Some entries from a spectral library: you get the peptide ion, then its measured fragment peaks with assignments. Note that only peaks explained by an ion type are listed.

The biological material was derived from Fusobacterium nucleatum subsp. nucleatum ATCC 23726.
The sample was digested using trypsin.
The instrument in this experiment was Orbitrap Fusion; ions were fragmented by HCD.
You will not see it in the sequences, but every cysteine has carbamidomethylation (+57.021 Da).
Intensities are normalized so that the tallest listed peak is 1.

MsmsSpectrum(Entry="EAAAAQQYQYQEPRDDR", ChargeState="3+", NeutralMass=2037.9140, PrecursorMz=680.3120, peaks=[(173.092,0.33,"a2"),(175.119,0.66,"y1"),(183.076,0.16,"b2-18"),(200.102,0.14,"int(AQ)"),(201.087,0.36,"b2"),(214.118,0.14,"int(AAA)"),(254.114,0.37,"b3-18"),(272.124,0.28,"b3"),(290.146,1.00,"y2"),(292.129,0.20,"int(QY)"),(325.151,0.43,"b4-18"),(329.667,0.20,"y5^2"),(484.215,0.12,"int(PRDD)"),(539.750,0.15,"y8^2"),(603.777,0.15,"y9^2"),(641.302,0.18,"y5-17"),(685.310,0.54,"y10^2"),(740.827,0.31,"y11-17^2"),(749.338,0.44,"y11^2"),(804.361,0.16,"y12-18^2"),(804.856,0.34,"y12-17^2"),(813.367,0.38,"y12^2"),(848.886,0.71,"y13^2"),(884.404,0.25,"y14^2"),(919.924,0.35,"y15^2"),(1061.466,0.13,"y8-17")])
ID confidence: 99%